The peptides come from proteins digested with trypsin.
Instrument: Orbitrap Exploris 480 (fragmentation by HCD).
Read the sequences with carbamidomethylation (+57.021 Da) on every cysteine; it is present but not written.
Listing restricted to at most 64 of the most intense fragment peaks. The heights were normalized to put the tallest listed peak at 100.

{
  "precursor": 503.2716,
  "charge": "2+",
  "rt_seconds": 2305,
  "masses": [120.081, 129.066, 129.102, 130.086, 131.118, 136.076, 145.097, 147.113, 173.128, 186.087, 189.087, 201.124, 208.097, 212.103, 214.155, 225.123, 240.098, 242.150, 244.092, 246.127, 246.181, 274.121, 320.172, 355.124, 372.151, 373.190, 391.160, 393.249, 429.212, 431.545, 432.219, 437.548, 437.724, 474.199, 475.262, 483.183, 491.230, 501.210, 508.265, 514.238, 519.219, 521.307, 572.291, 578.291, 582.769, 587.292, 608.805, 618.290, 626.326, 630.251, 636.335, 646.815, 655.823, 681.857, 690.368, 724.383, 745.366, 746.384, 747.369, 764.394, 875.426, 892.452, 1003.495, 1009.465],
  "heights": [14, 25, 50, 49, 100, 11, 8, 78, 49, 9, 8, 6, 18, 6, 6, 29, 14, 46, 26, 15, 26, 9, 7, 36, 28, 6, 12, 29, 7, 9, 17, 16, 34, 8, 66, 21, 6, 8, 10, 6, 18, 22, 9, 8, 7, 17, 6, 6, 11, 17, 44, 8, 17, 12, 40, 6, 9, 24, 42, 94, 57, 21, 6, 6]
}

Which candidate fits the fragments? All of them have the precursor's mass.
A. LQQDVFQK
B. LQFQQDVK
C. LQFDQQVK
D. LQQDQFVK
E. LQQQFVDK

Answer: D
Ion matches (b and y): 6 for A, 5 for B, 5 for C, 8 for D and 5 for E.

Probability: 0.99
Marked peaks: 147.113: y1 +K, 246.181: y2 +V, 393.249: y3 +F, 521.307: y4 +Q, 636.335: y5 +D, 764.394: y6 +Q, 892.452: y7 +Q, 242.150: b2 +LQ, 129.102: y1-H2O, 130.086: y1-NH3, 746.384: y6-H2O, 747.369: y6-NH3, 875.426: y7-NH3, 437.724: y7-H2O++, 225.123: b2-NH3, 214.155: a2, 244.092: QD internal, 372.151: QQD internal, 391.160: DQF internal, 519.219: QDQF internal, 120.081: imm F